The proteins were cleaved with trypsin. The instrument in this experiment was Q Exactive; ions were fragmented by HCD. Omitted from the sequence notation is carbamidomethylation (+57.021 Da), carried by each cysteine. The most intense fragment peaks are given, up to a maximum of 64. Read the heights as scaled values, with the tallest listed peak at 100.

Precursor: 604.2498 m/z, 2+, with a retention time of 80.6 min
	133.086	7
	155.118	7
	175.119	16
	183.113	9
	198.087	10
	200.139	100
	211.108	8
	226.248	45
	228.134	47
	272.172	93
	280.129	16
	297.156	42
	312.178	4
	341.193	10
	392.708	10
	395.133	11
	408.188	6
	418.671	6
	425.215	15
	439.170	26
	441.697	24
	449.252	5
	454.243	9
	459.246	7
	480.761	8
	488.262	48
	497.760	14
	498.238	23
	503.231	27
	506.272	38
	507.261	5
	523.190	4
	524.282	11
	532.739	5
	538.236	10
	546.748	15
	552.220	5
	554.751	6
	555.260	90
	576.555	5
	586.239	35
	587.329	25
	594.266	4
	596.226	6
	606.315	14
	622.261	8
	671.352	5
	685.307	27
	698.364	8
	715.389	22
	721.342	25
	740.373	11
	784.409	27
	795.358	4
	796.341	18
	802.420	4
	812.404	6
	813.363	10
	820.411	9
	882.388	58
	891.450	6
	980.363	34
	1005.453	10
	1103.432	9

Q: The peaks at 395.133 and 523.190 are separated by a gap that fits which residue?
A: The distance between the peaks is 128.057, which fits the residue mass of glutamine (Q), 128.059.

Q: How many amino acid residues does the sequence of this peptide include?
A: Length: 9 residues.

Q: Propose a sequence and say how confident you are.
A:
1. NLS(ph)QVFS(ph)PR [99%]

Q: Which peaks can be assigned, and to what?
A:
y(1) 175.119
a(2) 200.139
b(2)-NH3 211.108
b(2) 228.134
y(2) 272.172
b(3)-H3PO4 297.156
y(3)-H3PO4 341.193
b(3) 395.133
b(4)-H3PO4 425.215
y(3) 439.170
y(7)-H3PO4++ 441.697
y(4)-H3PO4 488.262
y(8)-H3PO4++ 498.238
b(4) 523.190
b(5)-H3PO4 524.282
precursor-H3PO4++ 555.260
y(4) 586.239
y(5)-H3PO4 587.329
a(5) 594.266
b(5) 622.261
b(6)-H3PO4 671.352
y(5) 685.307
y(6)-H3PO4 715.389
y(6)-H2O 795.358
y(6)-NH3 796.341
y(6) 813.363
y(7)-H3PO4 882.388
y(7) 980.363

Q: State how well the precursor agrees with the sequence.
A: Since the calculated m/z is 604.2491, the error works out to +1.2 ppm.

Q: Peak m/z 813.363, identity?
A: The ion y(6) gives the peak at m/z 813.363; it corresponds to the last 6 residues (QVFSPR), charge 1+.

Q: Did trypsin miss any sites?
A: None.

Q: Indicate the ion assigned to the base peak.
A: m/z 200.139 is assigned as a(2), that is, the first 2 residues (NL), charge 1+, minus CO.